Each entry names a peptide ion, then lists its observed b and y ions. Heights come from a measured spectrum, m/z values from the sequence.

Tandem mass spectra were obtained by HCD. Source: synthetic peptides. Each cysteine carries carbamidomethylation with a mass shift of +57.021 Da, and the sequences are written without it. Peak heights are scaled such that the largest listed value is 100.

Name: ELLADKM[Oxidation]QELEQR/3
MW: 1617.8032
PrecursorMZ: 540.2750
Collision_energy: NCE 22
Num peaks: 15
175.119 1 y1
243.134 20 b2
273.156 3 y4++
303.178 7 y2
356.218 4 b3
432.220 20 y3
537.760 3 b9++
539.271 18 y8++
545.304 31 y4
596.785 53 y9++
632.304 100 y10++
674.347 8 y5
688.846 84 y11++
745.388 2 y12++
802.405 3 y6

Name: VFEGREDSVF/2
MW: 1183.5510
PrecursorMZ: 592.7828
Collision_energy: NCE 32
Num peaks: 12
166.086 71 y1
247.144 19 b2
265.155 6 y2
376.187 3 b3
460.709 3 b8++
589.309 3 b5
809.379 28 y7
833.379 33 b7
920.411 100 b8
938.421 80 y8
1019.479 31 b9
1085.490 27 y9

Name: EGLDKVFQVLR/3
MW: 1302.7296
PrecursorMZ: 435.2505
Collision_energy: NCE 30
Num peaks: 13
175.119 32 y1
187.071 4 b2
288.203 43 y2
331.703 4 y5++
387.271 100 y3
445.285 14 y7++
502.798 23 y8++
515.330 64 y4
559.340 3 y9++
587.851 10 y10++
642.346 5 b6
662.398 54 y5
761.467 31 y6

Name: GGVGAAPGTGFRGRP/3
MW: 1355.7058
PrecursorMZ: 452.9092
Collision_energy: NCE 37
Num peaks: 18
115.050 4 b2
116.071 5 y1
214.119 6 b3
243.151 2 y4++
271.140 3 b4
329.193 6 y3
342.177 1 b5
345.196 2 y6++
395.720 2 y7++
424.230 18 y8++
472.757 85 y9++
508.275 36 y10++
514.767 6 b12++
543.794 20 y11++
572.305 100 y12++
621.839 1 y13++
847.453 2 y8
944.506 3 y9

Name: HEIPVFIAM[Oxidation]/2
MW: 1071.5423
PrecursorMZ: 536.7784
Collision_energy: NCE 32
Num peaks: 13
166.053 97 y1
237.090 100 y2
267.109 27 b2
350.174 7 y3
380.193 59 b3
418.737 2 b7++
477.246 2 b4
497.243 2 y4
576.314 34 b5
693.364 1 y6
723.382 100 b6
836.466 20 b7
907.504 10 b8

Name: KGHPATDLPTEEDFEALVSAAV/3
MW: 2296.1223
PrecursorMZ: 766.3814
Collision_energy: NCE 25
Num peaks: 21
118.086 28 y1
189.123 44 y2
260.160 5 y3
323.183 3 b3
347.193 9 y4
410.719 7 b8++
459.246 3 b9++
509.769 4 b10++
574.291 10 b11++
638.812 7 b12++
696.326 8 b13++
707.347 10 b7
769.860 6 b14++
820.431 10 b8
834.381 18 b15++
869.900 85 b16++
926.442 100 b17++
975.976 55 b18++
1019.492 25 b19++
1055.010 30 b20++
1090.529 33 b21++

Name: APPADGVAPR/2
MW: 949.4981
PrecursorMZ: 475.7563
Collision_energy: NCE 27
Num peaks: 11
169.097 32 b2
266.150 3 b3
337.187 2 b4
343.209 2 y3
391.711 20 y8++
440.238 74 y9++
452.214 2 b5
499.299 8 y5
614.326 7 y6
685.363 8 y7
782.416 100 y8

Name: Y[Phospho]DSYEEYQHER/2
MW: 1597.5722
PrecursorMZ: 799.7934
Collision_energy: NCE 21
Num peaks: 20
175.119 12 y1
304.162 12 y2
359.064 3 b2
441.220 21 y3
446.096 7 b3
569.279 17 y4
577.249 15 y8++
609.159 3 b4
620.765 100 y9++
678.279 9 y10++
732.342 25 y5
738.202 10 b5
861.385 25 y6
867.244 11 b6
990.428 23 y7
1030.308 13 b7
1153.491 8 y8
1158.366 7 b8
1295.425 4 b9
1424.468 10 b10

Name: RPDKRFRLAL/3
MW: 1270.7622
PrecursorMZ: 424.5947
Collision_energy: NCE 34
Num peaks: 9
132.102 6 y1
203.139 2 y2
254.161 2 b2
327.196 2 b5++
369.188 47 b3
388.250 2 y6++
452.298 100 y7++
558.338 7 y9++
619.393 6 y5

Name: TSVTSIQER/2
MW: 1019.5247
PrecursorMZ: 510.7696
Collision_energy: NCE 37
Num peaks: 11
175.119 15 y1
189.087 23 b2
288.155 4 b3
304.162 4 y2
389.203 2 b4
432.220 12 y3
545.304 15 y4
632.336 48 y5
733.384 100 y6
832.452 35 y7
919.484 9 y8

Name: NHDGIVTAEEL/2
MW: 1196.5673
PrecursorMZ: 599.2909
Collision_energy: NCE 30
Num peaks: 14
132.102 45 y1
252.109 17 b2
261.145 21 y2
367.136 15 b3
369.182 17 b7++
404.701 16 b8++
424.158 14 b4
469.222 9 b9++
537.242 62 b5
636.310 83 b6
737.358 51 b7
808.395 64 b8
937.437 100 b9
1066.480 38 b10

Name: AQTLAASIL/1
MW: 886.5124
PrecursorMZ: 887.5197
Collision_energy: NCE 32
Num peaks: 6
200.103 68 b2
245.186 11 y2
301.151 100 b3
414.235 42 b4
485.272 51 b5
556.309 27 b6

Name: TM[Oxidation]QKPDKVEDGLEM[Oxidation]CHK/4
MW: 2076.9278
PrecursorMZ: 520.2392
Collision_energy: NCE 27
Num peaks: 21
147.113 25 y1
249.090 75 b2
296.123 50 y4++
360.644 25 y5++
423.213 25 b7++
445.697 75 y7++
454.544 50 y11+++
472.747 25 b8++
503.210 50 y8++
525.238 75 y13+++
567.731 75 y9++
567.936 25 y14+++
591.238 75 y4
594.782 50 b10++
610.622 75 y15+++
617.266 75 y10++
623.293 75 b11++
659.634 100 y16+++
679.835 50 b12++
720.280 75 y5
787.353 50 y13++

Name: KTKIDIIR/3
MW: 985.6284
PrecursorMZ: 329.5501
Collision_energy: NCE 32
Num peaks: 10
175.119 58 y1
230.150 29 b2
288.203 58 y2
358.245 1 b3
379.250 7 y6++
401.287 72 y3
429.774 6 y7++
516.314 85 y4
629.398 100 y5
757.493 3 y6